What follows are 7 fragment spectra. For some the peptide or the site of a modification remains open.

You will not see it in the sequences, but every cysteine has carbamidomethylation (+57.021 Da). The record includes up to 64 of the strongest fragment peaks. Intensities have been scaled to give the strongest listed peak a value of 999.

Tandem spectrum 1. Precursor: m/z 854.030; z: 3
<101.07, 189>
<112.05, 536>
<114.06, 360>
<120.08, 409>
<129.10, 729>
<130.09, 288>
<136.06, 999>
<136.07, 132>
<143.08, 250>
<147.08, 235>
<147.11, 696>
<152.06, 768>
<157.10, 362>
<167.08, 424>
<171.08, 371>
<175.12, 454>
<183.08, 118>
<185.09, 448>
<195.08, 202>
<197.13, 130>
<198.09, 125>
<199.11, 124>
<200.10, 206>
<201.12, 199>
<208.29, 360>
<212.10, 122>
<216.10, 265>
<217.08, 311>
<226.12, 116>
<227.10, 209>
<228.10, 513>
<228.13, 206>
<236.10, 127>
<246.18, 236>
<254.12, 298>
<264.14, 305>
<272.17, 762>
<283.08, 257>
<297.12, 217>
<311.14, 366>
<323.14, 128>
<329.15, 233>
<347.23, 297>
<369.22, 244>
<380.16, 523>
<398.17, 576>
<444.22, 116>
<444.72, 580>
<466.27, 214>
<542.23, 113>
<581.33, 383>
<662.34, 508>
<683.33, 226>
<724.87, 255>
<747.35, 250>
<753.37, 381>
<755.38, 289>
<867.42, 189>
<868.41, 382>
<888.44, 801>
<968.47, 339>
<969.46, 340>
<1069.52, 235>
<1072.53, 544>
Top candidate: [+42.0106]-ANTSLDM[+15.9949]ASSTSPS[+79.9663]PSPESTTTPR
Probability: 45%
Could also be: [+42.0106]-ANTSLDM[+15.9949]ASSTS[+79.9663]PSPSPESTTTPR (prob. 20%); [+42.0106]-ANTS[+79.9663]LDM[+15.9949]ASSTSPSPSPESTTTPR (prob. 10%); [+42.0106]-ANTSLDM[+15.9949]ASST[+79.9663]SPSPSPESTTTPR (prob. 5%)
Neutral mass: 2559.068 Da
Labelled peaks (first sequence):
y1 175.12
y2 272.17
y6 662.34
y8 888.44
y8^2+ 444.72
y10 1072.53
b1 114.06
b2 228.10
b3 329.15
b3-H2O 311.14
b4-H2O 398.17
a2 200.10

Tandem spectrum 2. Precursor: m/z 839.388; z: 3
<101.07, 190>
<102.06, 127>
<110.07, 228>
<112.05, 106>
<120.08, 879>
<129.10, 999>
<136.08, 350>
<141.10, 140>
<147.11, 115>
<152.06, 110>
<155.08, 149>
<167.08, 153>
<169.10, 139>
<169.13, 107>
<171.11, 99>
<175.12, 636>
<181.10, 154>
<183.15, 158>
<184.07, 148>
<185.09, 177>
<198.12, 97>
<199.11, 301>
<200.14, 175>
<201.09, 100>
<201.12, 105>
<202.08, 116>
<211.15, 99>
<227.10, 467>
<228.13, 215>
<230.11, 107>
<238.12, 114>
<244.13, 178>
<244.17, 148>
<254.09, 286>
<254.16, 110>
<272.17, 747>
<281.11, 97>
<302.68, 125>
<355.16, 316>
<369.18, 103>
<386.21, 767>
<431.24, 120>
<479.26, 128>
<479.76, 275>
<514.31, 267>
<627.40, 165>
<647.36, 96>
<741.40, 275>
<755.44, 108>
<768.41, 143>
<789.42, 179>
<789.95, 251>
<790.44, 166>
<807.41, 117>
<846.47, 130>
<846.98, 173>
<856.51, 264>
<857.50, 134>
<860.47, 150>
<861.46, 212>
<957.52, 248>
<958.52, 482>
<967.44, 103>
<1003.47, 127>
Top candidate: KSFDDSNLGDGPT[+79.9663]M[+15.9949]VTQLKPNR
Probability: 35%
Could also be: KSFDDS[+79.9663]NLGDGPTM[+15.9949]VTQLKPNR (prob. 30%); KS[+79.9663]FDDSNLGDGPTM[+15.9949]VTQLKPNR (prob. 20%); KSFDDSNLGDGPTM[+15.9949]VT[+79.9663]QLKPNR (prob. 5%)
Source protein: Protein transporter sec72 (NCU07658, Q7SAX4); Organism: Neurospora crassa; Neutral mass: 2515.142 Da
Labelled peaks (first sequence):
y1 175.12
y3 386.21
y4 514.31
y5 627.40
y6 755.44
y7 856.51
y3-NH3 369.18
b2-H2O 198.12
b2-NH3 199.11
imm(Q) 101.07
imm(F) 120.08

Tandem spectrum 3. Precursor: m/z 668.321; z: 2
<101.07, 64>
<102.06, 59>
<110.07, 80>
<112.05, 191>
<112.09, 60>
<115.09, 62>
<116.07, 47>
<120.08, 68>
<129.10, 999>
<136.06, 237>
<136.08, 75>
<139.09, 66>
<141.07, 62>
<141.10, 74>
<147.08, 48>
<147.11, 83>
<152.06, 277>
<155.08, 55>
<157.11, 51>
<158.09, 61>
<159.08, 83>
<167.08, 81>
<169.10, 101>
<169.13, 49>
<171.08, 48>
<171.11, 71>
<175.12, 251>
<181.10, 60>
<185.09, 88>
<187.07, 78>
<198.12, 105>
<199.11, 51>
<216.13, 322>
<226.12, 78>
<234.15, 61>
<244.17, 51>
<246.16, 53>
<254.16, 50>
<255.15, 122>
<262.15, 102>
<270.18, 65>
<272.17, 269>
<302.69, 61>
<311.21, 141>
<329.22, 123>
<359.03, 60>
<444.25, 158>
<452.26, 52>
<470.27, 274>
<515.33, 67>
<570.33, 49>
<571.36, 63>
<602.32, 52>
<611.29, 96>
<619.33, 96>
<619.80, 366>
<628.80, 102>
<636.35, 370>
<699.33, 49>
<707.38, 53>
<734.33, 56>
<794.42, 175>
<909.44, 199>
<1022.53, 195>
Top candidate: SKLDSAPS[+79.9663]PTPR
Probability: 95%
Explained intensity: 41%; Source protein: Phosphoglycerate mutase family domain-containing protein (NCU01845, V5IN65); Organism: Neurospora crassa; Neutral mass: 1334.627 Da
Labelled peaks:
y1 175.12
y2 272.17
y4 470.27
y6 734.33
b2 216.13
b3 329.22
b4 444.25
b6 602.32
y1-H2O 157.11
y1-NH3 158.09
y2-NH3 255.15
y4-H2O 452.26
y6-H3PO4 636.35
y7-H3PO4 707.38
y8-H3PO4 794.42
y9-H3PO4 909.44
y10-H3PO4 1022.53
b2-H2O 198.12
b2-NH3 199.11
b3-H2O 311.21
parent-H3PO4^2+ 619.33
imm(R-NH3) 112.09

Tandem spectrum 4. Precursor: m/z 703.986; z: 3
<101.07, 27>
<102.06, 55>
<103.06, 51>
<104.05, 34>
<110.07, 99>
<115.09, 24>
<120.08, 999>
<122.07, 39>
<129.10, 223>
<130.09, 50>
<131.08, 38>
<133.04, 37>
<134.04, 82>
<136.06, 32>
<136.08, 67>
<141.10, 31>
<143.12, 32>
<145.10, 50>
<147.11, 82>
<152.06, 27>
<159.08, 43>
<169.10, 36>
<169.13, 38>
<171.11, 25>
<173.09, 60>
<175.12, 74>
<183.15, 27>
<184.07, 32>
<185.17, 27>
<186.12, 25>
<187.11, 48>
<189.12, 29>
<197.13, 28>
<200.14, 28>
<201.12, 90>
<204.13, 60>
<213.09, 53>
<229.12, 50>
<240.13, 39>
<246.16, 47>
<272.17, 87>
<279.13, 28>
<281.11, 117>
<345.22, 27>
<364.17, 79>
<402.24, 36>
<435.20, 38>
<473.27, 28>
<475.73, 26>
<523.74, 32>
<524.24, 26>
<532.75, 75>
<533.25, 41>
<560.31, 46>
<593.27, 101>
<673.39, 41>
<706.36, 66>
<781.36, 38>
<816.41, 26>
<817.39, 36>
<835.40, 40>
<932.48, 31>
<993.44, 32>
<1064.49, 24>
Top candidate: TAVHHYTGT[+79.9663]NIELGTACGK
Probability: 50%
Could also be: TAVHHYT[+79.9663]GTNIELGTACGK (prob. 45%)
Source protein: Large ribosomal subunit protein eL30 (rpl-30, Q7S7F1); Organism: Neurospora crassa; Neutral mass: 2108.936 Da
Labelled peaks (first sequence):
y1 147.11
y2 204.13
y3 364.17
y4 435.20
y6 593.27
y7 706.36
y8 835.40
b2 173.09
y1-H2O 129.10
y1-NH3 130.09
y2-H2O 186.12
y2-NH3 187.11
y8-H2O 817.39
b9-H3PO4^2+ 475.73
b10-H3PO4 1064.49
b10-H3PO4^2+ 532.75
a2 145.10
imm(E) 102.06
imm(H) 110.07
imm(C(cam)) 133.04
imm(Y) 136.08

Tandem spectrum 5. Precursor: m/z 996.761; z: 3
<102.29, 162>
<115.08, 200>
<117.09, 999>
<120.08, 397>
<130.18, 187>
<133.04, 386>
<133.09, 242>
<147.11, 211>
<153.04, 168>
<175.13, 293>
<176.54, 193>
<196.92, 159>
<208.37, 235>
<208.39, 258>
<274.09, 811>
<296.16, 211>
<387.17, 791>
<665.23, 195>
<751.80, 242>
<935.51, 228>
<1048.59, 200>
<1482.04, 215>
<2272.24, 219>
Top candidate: [+42.0106]-ACIIDKFS[+79.9663]DDES[+79.9663]DLELSTSTLDALK
Probability: 60%
Neutral mass: 2987.261 Da
Labelled peaks:
y1 147.11
y9 935.51
y10 1048.59
b2 274.09
b3 387.17
imm(F) 120.08
imm(C(cam)) 133.04

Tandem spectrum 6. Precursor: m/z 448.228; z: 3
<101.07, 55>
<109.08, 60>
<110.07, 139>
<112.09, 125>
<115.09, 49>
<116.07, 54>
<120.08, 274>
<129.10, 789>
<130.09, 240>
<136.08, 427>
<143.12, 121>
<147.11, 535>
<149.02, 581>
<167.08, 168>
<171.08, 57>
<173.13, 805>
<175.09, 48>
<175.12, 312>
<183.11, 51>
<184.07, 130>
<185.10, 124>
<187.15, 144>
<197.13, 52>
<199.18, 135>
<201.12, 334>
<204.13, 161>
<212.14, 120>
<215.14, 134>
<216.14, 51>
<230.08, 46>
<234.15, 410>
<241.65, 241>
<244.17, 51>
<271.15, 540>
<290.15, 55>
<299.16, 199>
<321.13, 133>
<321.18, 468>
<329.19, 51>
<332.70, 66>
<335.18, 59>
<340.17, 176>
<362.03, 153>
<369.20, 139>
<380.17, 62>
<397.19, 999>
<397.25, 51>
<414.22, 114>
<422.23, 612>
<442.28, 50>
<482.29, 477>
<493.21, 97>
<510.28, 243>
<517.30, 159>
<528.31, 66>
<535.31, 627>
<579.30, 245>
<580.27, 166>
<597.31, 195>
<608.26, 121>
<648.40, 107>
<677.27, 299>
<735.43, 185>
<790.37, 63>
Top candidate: RNS[+79.9663]GISLLTSSK
Probability: 99%
Explained intensity: 63%; Source protein: Response regulator (rrg-1, V5IP58); Organism: Neurospora crassa; Neutral mass: 1341.662 Da
Labelled peaks:
y1 147.11
y2 234.15
y3 321.18
y4 422.23
y5 535.31
y6 648.40
y7 735.43
b2 271.15
b5 608.26
y1-H2O 129.10
y1-NH3 130.09
y2-H2O 216.14
y5-H2O 517.30
b3-H3PO4 340.17
b4-H3PO4 397.19
b5-H3PO4 510.28
b6-H3PO4 597.31
b6-H2O 677.27
b6-H3PO4^2+ 299.16
b7-H2O 790.37
a5 580.27
internal IS-CO 173.13
internal IS-H2O 183.11
internal LT-CO 187.15
internal LT-H2O 197.13
internal IS 201.12
internal LT 215.14
imm(R-NH3) 112.09

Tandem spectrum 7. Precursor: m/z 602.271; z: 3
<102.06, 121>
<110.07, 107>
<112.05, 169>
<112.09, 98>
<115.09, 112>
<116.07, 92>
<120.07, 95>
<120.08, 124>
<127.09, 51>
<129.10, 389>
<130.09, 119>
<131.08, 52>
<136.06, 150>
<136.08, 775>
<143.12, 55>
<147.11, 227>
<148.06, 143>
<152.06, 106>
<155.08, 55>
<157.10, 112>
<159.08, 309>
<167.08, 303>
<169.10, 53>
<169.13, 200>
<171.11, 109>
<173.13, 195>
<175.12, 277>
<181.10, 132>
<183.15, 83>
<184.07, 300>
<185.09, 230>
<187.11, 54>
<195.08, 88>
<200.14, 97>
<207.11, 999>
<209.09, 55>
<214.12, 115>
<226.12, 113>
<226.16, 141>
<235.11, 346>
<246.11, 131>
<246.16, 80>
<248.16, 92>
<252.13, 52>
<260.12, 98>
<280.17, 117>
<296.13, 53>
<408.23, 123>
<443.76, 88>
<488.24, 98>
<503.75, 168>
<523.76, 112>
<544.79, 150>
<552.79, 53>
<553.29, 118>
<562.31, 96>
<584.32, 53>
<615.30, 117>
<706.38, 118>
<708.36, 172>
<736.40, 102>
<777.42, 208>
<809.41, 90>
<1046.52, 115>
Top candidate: AYEPSLAS[+79.9663]PTSGSQTTK
Probability: 90%
Explained intensity: 39%; Source protein: Uncharacterized protein (NCU04732, Q7S6H3); Organism: Neurospora crassa; Neutral mass: 1803.791 Da
Labelled peaks:
y1 147.11
y2 248.16
y7 708.36
y8 809.41
b2 235.11
y1-H2O 129.10
y1-NH3 130.09
y2-NH3^2+ 116.07
y10-H3PO4^2+ 488.24
y11-H3PO4 1046.52
y11-H3PO4^2+ 523.76
a2 207.11
internal TSG 246.11
imm(E) 102.06
imm(Y) 136.08

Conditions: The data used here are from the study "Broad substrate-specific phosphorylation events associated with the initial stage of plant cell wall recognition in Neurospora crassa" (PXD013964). Sample origin: Neurospora crassa. The digestion used trypsin. Analysis was carried out on Q Exactive.